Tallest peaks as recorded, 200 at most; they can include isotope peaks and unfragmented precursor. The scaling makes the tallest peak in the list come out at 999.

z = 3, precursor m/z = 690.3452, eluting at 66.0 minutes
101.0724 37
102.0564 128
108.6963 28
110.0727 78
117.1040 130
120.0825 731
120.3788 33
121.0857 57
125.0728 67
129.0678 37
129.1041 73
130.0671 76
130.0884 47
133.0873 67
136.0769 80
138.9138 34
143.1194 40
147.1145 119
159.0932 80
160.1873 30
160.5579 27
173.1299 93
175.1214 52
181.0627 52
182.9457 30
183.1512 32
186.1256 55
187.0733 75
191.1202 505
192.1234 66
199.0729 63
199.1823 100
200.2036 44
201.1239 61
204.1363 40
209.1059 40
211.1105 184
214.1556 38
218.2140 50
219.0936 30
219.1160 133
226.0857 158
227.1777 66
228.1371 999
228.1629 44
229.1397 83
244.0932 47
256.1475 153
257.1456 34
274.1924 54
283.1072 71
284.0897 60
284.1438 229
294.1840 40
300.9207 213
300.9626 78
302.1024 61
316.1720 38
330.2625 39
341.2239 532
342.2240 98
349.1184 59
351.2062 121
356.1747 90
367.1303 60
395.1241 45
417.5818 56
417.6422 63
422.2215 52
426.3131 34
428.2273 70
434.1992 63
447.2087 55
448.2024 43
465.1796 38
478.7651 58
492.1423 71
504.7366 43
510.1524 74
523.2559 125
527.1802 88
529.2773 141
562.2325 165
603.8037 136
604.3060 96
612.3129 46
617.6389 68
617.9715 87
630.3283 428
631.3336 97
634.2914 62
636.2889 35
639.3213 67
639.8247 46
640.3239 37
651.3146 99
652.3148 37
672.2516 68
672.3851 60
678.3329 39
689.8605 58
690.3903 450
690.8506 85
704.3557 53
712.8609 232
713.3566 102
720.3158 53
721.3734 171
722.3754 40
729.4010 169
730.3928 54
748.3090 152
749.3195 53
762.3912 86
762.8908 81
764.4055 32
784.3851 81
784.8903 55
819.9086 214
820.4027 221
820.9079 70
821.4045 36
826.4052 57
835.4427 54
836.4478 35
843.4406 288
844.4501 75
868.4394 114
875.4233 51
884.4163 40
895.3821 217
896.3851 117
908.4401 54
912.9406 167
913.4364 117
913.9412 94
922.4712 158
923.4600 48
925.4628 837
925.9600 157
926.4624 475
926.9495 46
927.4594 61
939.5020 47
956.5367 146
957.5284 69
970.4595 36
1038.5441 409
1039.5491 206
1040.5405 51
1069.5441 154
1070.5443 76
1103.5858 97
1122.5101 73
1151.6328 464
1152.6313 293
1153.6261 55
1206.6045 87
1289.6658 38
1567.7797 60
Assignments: Imm-F 120.0825, a2 191.1202, y6 630.3283, y8 843.4406, internal-PWYDWF 895.3821, y7 729.4010, internal-PWYD 562.2325, y9 956.5367, y5 529.2773, b2 219.1160, y1 147.1145, internal-PWYDWF isotope 896.3851, y14-H2O++ 868.4394, y10 1103.5858, y6 isotope 631.3336, y15+++ isotope 617.9715, y13++ 784.3851, Imm-Y 136.0769, Imm-W 159.0932, Imm-H 110.0727, y8 isotope 844.4501, y1-H2O 129.1041, y4 428.2273, y15+++ 617.6389, a2 isotope 192.1234, y13 1567.7797, y9++ 478.7651, Imm-F isotope 121.0857, y8-NH3 826.4052, y2-H2O 186.1256, internal-PWY 447.2087, y13++ isotope 784.8903, y8++ 422.2215, y9-NH3 939.5020, y1-NH3 130.0884, y6-H2O 612.3129, y2 204.1363, y11 1289.6658, b3 316.1720, internal-WYD 465.1796
Top candidate: AFPWYDWFLNVTTSHGK (99%)
Chemical formula: C101H133N23O25; Explained intensity: 27%; Cleavages seen: 13 of 16; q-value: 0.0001
Further peaks fit a co-eluting peptide: ENGEDVFAHFSAIQGDGFK [z=3] - b2 244.0932, y2 294.1840, y3 351.2062, y5 523.2559, y6 651.3146, y7 764.4055, y8 835.4427, y9 922.4712, y10 1069.5441, y11 1206.6045

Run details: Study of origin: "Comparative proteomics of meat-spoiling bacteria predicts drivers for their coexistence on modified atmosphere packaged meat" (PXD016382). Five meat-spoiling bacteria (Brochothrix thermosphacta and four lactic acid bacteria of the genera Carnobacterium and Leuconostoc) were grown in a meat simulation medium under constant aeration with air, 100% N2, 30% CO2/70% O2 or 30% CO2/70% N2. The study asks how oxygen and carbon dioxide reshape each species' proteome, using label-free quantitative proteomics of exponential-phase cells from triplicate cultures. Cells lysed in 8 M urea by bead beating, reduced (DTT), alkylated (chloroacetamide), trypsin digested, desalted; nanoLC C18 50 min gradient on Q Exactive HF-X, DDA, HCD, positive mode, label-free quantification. The sample: material: bacterial cells; medium: meat simulation medium; time: exponential growth phase. Proteins were proteolysed with trypsin. Precursors were fragmented using HCD; instrument: Q Exactive HF-X.